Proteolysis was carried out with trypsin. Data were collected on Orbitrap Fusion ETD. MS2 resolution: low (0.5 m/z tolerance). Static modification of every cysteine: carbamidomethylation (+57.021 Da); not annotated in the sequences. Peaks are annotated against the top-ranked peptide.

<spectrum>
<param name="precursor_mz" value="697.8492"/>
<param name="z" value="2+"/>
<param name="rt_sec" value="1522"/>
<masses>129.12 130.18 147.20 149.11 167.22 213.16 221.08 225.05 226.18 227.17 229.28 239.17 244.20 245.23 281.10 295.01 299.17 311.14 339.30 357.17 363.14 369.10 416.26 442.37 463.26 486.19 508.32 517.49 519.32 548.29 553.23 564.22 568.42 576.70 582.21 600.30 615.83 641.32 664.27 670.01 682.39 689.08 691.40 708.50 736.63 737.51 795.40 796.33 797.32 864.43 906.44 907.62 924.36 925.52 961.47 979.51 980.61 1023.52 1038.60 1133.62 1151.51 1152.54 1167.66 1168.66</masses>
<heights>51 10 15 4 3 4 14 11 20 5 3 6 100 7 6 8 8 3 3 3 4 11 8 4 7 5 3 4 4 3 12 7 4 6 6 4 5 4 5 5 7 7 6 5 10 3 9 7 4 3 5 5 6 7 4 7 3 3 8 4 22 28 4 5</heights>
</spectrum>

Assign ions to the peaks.
129.12 (y1-H2O), 147.20 (y1), 226.18 (y2-H2O), 244.20 (y2), 339.30 (b3-H2O), 357.17 (b3), 369.10 (b6(2+)), 416.26 (y4), 442.37 (a4), 463.26 (y8(2+)), 582.21 (b5-NH3), 641.32 (y6-H2O), 736.63 (b6), 737.51 (b6 M+1), 925.52 (y8), 961.47 (b8-H2O), 979.51 (b8), 980.61 (b8 M+1), 1038.60 (y9), 1133.62 (b10-H2O), 1151.51 (b10), 1167.66 (y10)

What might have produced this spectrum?
* KVEIEHENGDPK	99%

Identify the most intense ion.
The annotation at m/z 244.20 is y2, which stands for the last 2 residues (PK), charge 1+.

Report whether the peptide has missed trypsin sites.
1, located after K1.

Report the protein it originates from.
Mannonate dehydratase (uxuA, A0A444VW46, Flavobacterium anhuiense), residues 49 to 60.